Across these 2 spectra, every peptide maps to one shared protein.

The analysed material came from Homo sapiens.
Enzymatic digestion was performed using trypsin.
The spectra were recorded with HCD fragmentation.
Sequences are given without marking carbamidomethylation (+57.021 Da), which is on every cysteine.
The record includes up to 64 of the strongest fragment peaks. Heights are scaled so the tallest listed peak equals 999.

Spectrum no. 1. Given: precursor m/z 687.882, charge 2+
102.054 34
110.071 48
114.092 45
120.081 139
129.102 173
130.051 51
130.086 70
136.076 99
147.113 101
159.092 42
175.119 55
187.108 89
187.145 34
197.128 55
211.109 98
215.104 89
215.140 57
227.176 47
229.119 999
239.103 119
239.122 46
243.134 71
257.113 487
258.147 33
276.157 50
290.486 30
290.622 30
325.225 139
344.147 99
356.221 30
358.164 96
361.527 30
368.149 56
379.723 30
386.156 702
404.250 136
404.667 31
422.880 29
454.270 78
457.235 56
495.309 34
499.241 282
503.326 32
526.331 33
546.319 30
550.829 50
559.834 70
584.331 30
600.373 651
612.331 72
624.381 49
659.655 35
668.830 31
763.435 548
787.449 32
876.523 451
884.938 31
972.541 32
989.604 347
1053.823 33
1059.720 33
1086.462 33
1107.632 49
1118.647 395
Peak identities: 102.054 immonium E, 129.102 y_1-H2O, 130.051 a_1, 130.086 y_1-NH3, 136.076 immonium Y, 147.113 y_1, 197.128 PV internal, 215.140 EL-CO internal, 227.176 LL internal, 229.119 a_2, 239.103 b_2-H2O, 243.134 EL internal, 257.113 b_2, 258.147 y_2-H2O, 276.157 y_2, 325.225 PVK internal, 356.221 ELL internal, 358.164 a_3, 368.149 b_3-H2O, 386.156 b_3, 404.250 y_3, 454.270 PVKE internal, 495.309 y_8++, 499.241 b_4, 503.326 y_4, 550.829 y_9-H2O++, 559.834 y_9++, 584.331 a_5, 600.373 y_5, 612.331 b_5, 763.435 y_6, 876.523 y_7, 989.604 y_8, 1118.647 y_9
Best hit: (+42.01)-DVELLYPVKEK
Posterior probability: 0.99

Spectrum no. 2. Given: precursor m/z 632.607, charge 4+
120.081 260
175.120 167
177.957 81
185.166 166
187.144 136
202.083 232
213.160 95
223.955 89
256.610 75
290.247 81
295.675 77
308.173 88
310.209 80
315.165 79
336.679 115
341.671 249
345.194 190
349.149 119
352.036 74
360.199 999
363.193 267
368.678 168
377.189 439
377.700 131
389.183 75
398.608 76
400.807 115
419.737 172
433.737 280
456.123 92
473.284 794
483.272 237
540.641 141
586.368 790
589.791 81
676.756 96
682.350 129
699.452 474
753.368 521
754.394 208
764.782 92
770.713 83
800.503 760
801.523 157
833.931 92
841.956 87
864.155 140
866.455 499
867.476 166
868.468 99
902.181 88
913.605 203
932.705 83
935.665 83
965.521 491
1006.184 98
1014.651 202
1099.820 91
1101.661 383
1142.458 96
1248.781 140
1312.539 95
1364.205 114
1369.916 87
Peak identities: 120.081 immonium F, 175.120 y_1, 185.166 LV-CO internal, 202.083 SN internal, 213.160 LV internal, 308.173 b_3, 315.165 LSN internal, 341.671 b_6++, 349.149 SNF internal, 360.199 y_3, 368.678 b_7-NH3++, 377.189 b_7++, 433.737 b_8++, 473.284 y_4, 483.272 b_9++, 586.368 y_5, 699.452 y_6, 753.368 b_7, 800.503 y_7, 866.455 b_8, 965.521 b_9, 1101.661 y_10
Best hit: GLHLNM(+15.99)ALVLSNFSTLTLLLGQR
Posterior probability: 0.99

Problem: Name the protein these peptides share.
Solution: Epoxide hydrolase 1 (EPHX1, P07099).

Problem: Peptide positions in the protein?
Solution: GLHLNMALVLSNFSTLTLLLGQR (245-267), DVELLYPVKEK (278-288).

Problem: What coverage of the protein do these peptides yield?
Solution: The peptides cover 34 of the 455 residues, i.e. 7%.